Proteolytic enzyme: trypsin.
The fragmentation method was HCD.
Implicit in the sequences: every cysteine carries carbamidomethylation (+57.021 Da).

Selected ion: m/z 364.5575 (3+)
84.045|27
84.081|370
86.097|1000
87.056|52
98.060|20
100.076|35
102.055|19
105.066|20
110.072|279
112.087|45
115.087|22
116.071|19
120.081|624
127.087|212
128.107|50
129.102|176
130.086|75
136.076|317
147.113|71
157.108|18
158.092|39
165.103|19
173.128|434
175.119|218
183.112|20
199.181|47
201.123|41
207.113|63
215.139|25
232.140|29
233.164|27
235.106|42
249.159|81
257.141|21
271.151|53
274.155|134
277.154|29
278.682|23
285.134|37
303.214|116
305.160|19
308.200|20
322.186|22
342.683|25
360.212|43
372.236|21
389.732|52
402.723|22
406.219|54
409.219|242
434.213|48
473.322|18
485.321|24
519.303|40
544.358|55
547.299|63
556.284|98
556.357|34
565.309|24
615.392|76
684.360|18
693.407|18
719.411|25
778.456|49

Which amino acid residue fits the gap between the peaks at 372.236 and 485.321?
The gap comes to 113.085. The residue that fits is leucine or isoleucine (L/I), residue mass 113.084.

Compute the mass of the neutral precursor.
From (m/z − 1.00728) × 3 we get 1090.651 Da.

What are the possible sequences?
KRSIAEIFK
P(correct): 85%
Could also be: something unlisted, probability 15%

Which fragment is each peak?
{"84.05": "imm E-H2O", "84.08": "imm K-NH3", "86.10": "imm L/I", "102.06": "imm E", "112.09": "imm R-NH3", "120.08": "imm F", "129.10": "y1-H2O", "130.09": "y1-NH3", "147.11": "y1", "277.15": "y2-NH3", "278.68": "b5 2+", "372.24": "b3", "485.32": "b4", "556.36": "b5"}